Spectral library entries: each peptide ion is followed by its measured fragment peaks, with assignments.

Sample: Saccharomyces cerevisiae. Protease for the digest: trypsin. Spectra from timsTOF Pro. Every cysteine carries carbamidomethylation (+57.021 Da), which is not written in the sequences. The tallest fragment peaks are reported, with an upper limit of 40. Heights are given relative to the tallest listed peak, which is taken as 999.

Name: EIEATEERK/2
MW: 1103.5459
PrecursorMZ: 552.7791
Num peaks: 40
239.102 41
243.134 36 b2
303.212 47 y2
354.164 32 b3-H2O
355.166 41
385.169 22
414.250 44 y3-H2O
423.210 24
425.201 23 b4-H2O
430.827 24
431.714 33 y7^2
432.215 62
432.257 24 y3
443.218 24 b4
456.263 29
464.153 36
477.713 41
488.252 52 y8^2
496.204 23
506.177 26
516.242 21 internal-TEER
529.256 23
534.766 25
535.259 43
535.774 41
544.250 30 b5
561.296 187 y4
647.371 33
662.323 22
662.341 213 y5
733.382 371 y6
734.324 36
735.387 38
847.411 26
862.399 70
862.422 294 y7
862.468 37
959.389 21
1086.536 513
1104.550 999 parent
Conf.: confident